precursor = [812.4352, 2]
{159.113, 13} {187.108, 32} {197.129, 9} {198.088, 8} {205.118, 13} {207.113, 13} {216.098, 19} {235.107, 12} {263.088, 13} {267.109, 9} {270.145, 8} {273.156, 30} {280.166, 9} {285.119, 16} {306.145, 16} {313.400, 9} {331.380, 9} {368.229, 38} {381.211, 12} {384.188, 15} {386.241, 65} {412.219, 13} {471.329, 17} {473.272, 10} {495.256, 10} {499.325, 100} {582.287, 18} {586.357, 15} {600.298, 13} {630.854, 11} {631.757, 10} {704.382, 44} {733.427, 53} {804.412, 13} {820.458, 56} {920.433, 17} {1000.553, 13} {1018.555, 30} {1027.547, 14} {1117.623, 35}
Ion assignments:
205.118 y2 +VS
804.412 y8
273.156 b3 +SGK
386.241 b4 +L
499.325 b5 +I
586.357 b6 +S
733.427 b7 +F
820.458 b8 +S
1018.555 b10 +PT
1117.623 b11 +V
187.108 y2-H2O
368.229 b4-H2O
1000.553 b10-H2O
471.329 a5
198.088 NT-H2O internal
207.113 SF-CO internal
216.098 NT internal
235.107 SF internal
412.219 PTVN internal
600.298 PTVNTS internal
Possible peptides: {"SGKLISFSPTVNTSVS": "high"}
Mods: none | Chemical formula: C71H118N18O25 | Mass error: +2.6 ppm | Matched intensity: 68% | Protein match: Supervillin (Svil, Q8K4L3) | Protein positions: 824-839 | Protein's organism: Mus musculus | Observed mass: 1622.856 Da

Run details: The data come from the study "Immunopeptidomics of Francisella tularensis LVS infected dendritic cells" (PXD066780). The peptides were measured without protease digestion. Data acquired on Q Exactive.